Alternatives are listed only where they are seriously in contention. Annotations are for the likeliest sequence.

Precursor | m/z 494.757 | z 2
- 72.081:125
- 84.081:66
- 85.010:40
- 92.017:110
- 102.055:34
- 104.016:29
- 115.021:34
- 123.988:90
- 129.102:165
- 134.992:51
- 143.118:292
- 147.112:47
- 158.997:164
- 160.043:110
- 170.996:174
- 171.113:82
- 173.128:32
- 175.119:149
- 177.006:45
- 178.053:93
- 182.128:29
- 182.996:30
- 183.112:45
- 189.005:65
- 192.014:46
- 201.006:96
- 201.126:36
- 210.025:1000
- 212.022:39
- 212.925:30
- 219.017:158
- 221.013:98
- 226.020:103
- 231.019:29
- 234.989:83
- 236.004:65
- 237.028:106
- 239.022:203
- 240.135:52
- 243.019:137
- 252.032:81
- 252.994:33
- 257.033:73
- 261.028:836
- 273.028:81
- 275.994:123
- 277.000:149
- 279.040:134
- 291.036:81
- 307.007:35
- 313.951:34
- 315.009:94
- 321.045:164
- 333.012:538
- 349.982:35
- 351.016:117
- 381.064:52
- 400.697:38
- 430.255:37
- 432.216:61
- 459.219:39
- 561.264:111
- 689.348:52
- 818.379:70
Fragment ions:
y1: 175.119
y3: 432.216
y4: 561.264
y5: 689.348
y6: 818.379
b2: 171.113
y6-H2O^2+: 400.697
a2: 143.118
imm. V: 72.081
imm. K-NH3: 84.081
imm. E: 102.055
Peptide candidates:
#1 AVEKEQER, probability 90%
Elemental formula: C40H69N13O16; Theoretical neutral mass: 987.4985 Da; Intensity explained: 14%; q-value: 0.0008; Protein: Potassium/sodium hyperpolarization-activated cyclic nucleotide-gated channel 1 (Hcn1, O88704); Location: 108-115; Taxon: Mus musculus; Order not shown by the fragments: A1-V2, Q6-E7

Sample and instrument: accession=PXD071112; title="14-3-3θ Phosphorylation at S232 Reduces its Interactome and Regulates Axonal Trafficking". Sample source (organism): Mus musculus. Recorded for this sample: material: cerebral cortex; genotype: 14-3-3θ S232A knock-in; sex: male; time: 3 months of age; extract: anti-14-3-3θ immunoprecipitation. The digesting enzyme was trypsin. Fragmentation: HCD; instrument: LTQ Orbitrap Velos.